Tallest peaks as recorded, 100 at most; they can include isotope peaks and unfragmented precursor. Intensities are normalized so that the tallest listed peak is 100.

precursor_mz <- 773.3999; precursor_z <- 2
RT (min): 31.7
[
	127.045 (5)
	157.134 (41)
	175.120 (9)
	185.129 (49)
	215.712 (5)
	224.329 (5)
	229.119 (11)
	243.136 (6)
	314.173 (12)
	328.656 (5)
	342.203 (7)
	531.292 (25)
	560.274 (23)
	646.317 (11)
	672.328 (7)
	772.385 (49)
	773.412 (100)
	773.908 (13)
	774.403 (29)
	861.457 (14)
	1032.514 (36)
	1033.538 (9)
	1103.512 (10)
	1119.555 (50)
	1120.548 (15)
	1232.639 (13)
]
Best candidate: ALELSGNSKN[Deamidated]ELNR (highly likely, 90%); else ALELSGNSKNELN[Deamidated]R (less likely, 10%)
Mods: deamidation on N10
Molecular formula: C63H108N20O25
Theoretical neutral mass: 1544.7794 Da
Precursor error: +3.7 ppm
Cleavages seen: 8 of 13
Source protein: Cadherin-6 (CDH6, P55285)
Protein's organism: Homo sapiens
Residues whose order the peaks leave open: A1-L2, G6-N7, S8-K9, E11-N13
Identified fragments for the leading candidate: a2 157.13, y1 175.12, b2 185.13, int(LE) 243.14, b3 314.17, y4 531.29, y10++ 560.27, y5 646.32, y12-H2O++ 672.33, y7 861.46, y9 1032.51, y10 1119.56, y11 1232.64

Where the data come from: The sample comes from Homo sapiens. enzyme=trypsin. Fragmentation = HCD.